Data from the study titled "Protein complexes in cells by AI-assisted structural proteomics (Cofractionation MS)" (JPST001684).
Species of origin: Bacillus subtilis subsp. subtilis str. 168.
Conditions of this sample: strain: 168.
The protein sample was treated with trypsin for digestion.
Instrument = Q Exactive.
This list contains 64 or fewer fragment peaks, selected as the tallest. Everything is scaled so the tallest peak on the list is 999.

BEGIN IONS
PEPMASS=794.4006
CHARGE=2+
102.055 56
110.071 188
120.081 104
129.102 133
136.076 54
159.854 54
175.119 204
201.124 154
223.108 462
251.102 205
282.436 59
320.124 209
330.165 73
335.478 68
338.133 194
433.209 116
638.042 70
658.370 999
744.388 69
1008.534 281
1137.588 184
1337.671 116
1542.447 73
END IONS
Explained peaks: y1+ 175.119, y6+ 658.370, y9+ 1008.534, y10+ 1137.588, b2+ 251.102, b3+ 338.133, b3-H2O+ 320.124, b4-H2O+ 433.209, a2+ 223.108, internal SL 201.124, internal SLE 330.165, E immonium 102.055, H immonium 110.071, Y immonium 136.076
Leading candidate: SYSLENVHPMAALR [0.90]
Modifications: none; Elemental formula: C69H110N20O21S; Theoretical neutral mass: 1586.7875 Da; Share of listed intensity explained: 82%; Measured neutral mass: 1586.787 Da; Order taken from the database: S1-Y2, N6-H8, P9-L13